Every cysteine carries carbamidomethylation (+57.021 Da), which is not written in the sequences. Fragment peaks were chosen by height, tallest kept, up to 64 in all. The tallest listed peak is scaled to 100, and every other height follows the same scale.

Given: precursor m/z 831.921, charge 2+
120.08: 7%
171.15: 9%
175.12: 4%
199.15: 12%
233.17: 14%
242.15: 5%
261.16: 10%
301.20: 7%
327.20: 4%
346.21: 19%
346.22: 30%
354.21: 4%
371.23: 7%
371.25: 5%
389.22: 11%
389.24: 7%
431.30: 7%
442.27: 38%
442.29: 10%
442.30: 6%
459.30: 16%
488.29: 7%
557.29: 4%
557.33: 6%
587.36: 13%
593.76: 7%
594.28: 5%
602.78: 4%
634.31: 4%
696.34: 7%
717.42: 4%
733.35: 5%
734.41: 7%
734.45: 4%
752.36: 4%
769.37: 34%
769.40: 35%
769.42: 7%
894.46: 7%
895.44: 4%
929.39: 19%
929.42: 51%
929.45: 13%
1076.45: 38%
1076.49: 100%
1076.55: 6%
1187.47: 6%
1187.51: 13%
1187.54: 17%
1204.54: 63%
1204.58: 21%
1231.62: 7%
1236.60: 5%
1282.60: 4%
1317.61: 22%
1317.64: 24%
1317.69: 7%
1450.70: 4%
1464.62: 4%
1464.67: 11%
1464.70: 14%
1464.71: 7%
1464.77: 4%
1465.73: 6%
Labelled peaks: y1 175.12; b2 199.15; IQ internal 242.15; FI internal 261.16; b3 346.22; y3-NH3 354.21; y3 371.23; y4 442.27; b4 459.30; b5 587.36; y10-H2O++ 593.76; y10++ 602.78; y7-NH3 752.36; y7 769.37; b7 894.46; y8 929.42; y9 1076.49; y10-NH3 1187.51; y10 1204.54; y11 1317.61; y12 1464.70
Likeliest peptide: VVFIQFCPDDAPVR
Confidence: 99%
Modified residues: only the fixed ones
Molecular formula: C76H115N19O21S
Cleavages seen: 9 of 13
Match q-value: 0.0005
Protein match: ADF-H domain-containing protein (A0A0K0E5K6)
Protein positions: 92-105

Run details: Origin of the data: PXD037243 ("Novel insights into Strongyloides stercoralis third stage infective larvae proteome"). The sample was taken from Strongyloides stercoralis. 10,000 iL3 lysed in RapiGest/TEAB with sonication; reduced (TCEP), alkylated (iodoacetamide), trypsin-digested, C18 cleanup. Micro-LC (Halo C18) and nano-LC (PepMap C18) with TripleTOF 5600+ DDA; searched with ProteinPilot/Mascot against S. stercoralis UniProt. Proteins were proteolysed with trypsin. Acquired on TripleTOF 5600.